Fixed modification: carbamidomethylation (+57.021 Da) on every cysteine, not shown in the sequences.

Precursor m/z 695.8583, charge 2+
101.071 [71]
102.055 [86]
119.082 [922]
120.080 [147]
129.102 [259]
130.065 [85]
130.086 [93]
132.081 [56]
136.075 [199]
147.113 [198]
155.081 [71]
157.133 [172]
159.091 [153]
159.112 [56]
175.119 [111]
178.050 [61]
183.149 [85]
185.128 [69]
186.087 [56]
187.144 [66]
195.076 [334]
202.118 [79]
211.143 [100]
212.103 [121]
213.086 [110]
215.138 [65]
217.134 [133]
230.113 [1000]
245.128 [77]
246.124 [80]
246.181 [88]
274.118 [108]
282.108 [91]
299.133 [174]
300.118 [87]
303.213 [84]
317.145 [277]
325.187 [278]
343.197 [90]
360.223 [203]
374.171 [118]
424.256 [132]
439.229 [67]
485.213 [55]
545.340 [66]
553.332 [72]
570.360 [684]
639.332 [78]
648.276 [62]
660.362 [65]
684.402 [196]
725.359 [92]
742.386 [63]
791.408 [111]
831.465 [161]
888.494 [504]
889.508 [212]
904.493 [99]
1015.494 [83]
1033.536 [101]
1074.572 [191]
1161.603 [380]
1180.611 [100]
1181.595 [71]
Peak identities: 101.071: imm Q, 120.080: imm F, 129.102: y1-H2O, 130.086: y1-NH3, 147.113: y1, 159.091: imm W, 183.149: internal PL-CO, 202.118: a2, 211.143: internal PL, 212.103: b2-H2O, 213.086: b2-NH3, 230.113: b2, 246.124: internal SW-CO, 246.181: y2, 274.118: internal SW, 299.133: b3-H2O, 300.118: b3-NH3, 317.145: b3, 325.187: internal NPL, 343.197: y3-NH3, 360.223: y3, 424.256: internal PLNV, 439.229: internal NPLN, 485.213: b4-H2O, 553.332: y5-NH3, 570.360: y5, 684.402: y6, 831.465: y7, 888.494: y8, 1074.572: y9, 1161.603: y10
Possible peptides:
1) TQSWGFNPLNVK, probability 0.99
Modifications: none
Formula: C64H95N17O18
Precursor error: -1.5 ppm
Explained intensity: 60%
Bonds covered: 9 of 11
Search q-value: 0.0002
Protein match: V-type proton ATPase catalytic subunit A (VhaA, O16109)
Protein's organism: Aedes aegypti

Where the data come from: Species listed for the study: Aedes aegypti and Dengue virus. Digest: trypsin.